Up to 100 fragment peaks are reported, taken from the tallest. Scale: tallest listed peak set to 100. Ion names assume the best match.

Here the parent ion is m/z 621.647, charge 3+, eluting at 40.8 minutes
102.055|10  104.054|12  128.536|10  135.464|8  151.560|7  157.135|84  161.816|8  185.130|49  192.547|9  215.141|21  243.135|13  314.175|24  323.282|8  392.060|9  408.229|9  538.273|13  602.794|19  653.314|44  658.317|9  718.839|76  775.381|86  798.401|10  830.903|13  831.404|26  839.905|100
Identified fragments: 408.229 -> y7^2+ | 538.273 -> y9^2+ +ME | 602.794 -> y10^2+ +E | 653.314 -> y11^2+ +T | 718.839 -> y12^2+ +M | 775.381 -> y13^2+ +L | 839.905 -> y14^2+ +E | 185.130 -> b2 +AL | 314.175 -> b3 +E | 243.135 -> y4-NH3^2+ | 830.903 -> y14-H2O^2+ | 157.135 -> a2 | 102.055 -> immonium E | 104.054 -> immonium M
Interpretation: ALELMTEMEEALNGRR
How sure: probable
Formula: C76H131N23O27S2 | Monoisotopic mass: 1861.9026 Da | Explained intensity: 81% | Bond coverage: 7 of 15 | From protein: Phosphoenolpyruvate synthase (C3Y92_01910, A0A4P6HTA3)

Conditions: Sample details: material: cells; genotype: wild type; treatment: electron donor: ethanol; dose: 20 mM; medium: sulfate basal medium with cobalt and vitamin B12; time: mid-exponential phase. Digested with trypsin. Fragmentation was carried out by HCD, with Orbitrap Exploris 480 as the instrument.